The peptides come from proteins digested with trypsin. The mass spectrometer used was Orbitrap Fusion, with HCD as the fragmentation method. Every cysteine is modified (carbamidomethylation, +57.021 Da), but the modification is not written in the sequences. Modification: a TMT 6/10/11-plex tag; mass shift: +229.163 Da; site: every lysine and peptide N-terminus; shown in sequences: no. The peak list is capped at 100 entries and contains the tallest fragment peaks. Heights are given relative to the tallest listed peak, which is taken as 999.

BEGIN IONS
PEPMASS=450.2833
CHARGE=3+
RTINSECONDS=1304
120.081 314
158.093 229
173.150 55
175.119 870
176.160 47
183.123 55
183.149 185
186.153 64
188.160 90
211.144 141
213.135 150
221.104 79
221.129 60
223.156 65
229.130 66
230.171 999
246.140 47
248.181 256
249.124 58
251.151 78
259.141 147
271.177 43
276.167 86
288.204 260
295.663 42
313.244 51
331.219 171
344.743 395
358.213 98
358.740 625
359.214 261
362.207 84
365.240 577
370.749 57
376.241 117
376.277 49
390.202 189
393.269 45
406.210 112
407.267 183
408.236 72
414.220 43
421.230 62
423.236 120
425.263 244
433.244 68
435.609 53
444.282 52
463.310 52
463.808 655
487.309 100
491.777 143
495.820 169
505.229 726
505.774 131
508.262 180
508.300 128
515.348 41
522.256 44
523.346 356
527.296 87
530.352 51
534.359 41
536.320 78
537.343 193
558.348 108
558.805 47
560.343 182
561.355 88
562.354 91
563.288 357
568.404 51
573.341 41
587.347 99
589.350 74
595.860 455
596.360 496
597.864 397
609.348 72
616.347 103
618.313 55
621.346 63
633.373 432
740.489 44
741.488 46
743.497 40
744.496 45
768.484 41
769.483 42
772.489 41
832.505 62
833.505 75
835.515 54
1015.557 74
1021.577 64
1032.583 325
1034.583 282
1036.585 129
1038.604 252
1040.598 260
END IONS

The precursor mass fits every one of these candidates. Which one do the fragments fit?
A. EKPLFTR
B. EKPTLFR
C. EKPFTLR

The answer is A.

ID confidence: very high, 99%
Fragment assignments:
120.081 F immonium
158.093 y1-NH3
175.119 y1
230.171 intact tag
259.141 y2-NH3
276.167 y2
331.219 a1
358.213 int(PLF)
358.740 b2(2+)
359.214 b1
362.207 int(LFT)
406.210 y3-NH3
407.267 b3(2+)
423.236 y3
444.282 parent-H2O(3+)
463.808 b4(2+)
487.309 y6-NH3(2+)
495.820 y6(2+)
536.320 y4
537.343 b5(2+)
568.404 int(KPL)
616.347 y5-NH3
633.373 y5